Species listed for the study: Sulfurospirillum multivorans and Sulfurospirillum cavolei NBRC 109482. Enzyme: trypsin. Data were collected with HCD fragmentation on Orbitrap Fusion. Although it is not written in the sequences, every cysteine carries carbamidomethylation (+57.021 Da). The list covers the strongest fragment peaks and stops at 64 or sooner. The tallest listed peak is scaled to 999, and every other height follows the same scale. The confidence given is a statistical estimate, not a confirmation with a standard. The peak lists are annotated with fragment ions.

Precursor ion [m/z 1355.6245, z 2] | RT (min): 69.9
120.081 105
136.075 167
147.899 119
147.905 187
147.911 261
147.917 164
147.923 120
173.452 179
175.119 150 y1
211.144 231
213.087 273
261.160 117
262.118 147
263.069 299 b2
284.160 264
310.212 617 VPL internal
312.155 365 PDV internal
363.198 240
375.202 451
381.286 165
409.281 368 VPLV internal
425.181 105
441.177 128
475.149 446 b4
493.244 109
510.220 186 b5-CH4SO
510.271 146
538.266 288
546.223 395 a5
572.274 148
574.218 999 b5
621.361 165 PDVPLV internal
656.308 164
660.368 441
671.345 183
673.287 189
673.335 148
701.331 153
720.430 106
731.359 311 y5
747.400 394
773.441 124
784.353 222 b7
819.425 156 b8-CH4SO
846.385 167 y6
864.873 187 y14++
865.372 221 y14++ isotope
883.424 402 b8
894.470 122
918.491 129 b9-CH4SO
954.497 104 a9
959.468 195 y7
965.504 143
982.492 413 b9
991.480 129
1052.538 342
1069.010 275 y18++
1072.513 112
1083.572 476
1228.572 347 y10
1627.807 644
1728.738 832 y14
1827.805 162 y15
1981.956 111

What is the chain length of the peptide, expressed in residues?
It has 23 residues.

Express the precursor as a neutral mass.
In daltons, 2709.234, from (m/z − 1.00728) × 2.

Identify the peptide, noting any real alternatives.
M[+15.9949]DPDVPLVVPECNPGDIDQWQNR, 90%

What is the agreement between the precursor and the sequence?
The theoretical m/z is 1355.6154, which gives an error of +6.7 ppm.